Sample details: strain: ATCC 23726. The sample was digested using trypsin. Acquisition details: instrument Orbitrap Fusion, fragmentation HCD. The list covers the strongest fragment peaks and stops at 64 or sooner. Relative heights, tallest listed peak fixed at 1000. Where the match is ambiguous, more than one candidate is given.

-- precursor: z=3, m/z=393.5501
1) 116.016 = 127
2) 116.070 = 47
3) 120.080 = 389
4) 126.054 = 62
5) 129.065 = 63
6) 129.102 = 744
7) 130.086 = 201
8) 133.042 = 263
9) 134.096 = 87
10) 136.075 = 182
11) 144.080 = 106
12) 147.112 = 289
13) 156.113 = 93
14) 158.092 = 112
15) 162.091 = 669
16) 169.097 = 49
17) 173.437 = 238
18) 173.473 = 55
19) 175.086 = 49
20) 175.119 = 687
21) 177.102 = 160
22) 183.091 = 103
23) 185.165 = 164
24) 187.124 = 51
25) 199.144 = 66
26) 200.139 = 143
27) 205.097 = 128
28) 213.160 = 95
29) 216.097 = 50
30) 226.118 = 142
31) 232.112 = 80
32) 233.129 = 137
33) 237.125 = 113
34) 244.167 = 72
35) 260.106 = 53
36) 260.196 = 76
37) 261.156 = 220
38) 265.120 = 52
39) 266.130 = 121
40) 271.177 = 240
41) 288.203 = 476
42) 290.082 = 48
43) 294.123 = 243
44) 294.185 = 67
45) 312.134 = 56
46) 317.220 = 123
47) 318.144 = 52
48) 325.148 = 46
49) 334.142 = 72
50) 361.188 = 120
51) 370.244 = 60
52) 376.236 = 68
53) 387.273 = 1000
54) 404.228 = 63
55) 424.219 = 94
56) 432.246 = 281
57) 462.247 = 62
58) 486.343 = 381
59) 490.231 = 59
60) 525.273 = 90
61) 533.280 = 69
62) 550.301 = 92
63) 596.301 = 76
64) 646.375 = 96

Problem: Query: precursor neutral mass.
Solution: Result 1177.628 Da; calc: (m/z − 1.00728) × 3.

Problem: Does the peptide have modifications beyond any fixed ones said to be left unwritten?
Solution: Yes, the following: carbamidomethylation on C6.

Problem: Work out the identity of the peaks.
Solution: y1 +R at 175.119, y2 +L at 288.203, y3 +V at 387.273, y4 +V at 486.343, y5 +C[+57.0215] at 646.375, b2 +AK at 200.139, b4 +GF at 404.228, b5 +E at 533.280, y1-NH3 at 158.092, y2-NH3 at 271.177, y3-NH3 at 370.244, b3-H2O 2+ at 120.080, a4 at 376.236, internal GFE at 334.142, imm. C(cam) at 133.042

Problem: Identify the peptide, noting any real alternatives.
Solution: {"AKGFEC[+57.0215]VVLR": 0.99}

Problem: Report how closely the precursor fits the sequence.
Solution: With a calculated m/z of 393.5499, the error comes to +0.6 ppm.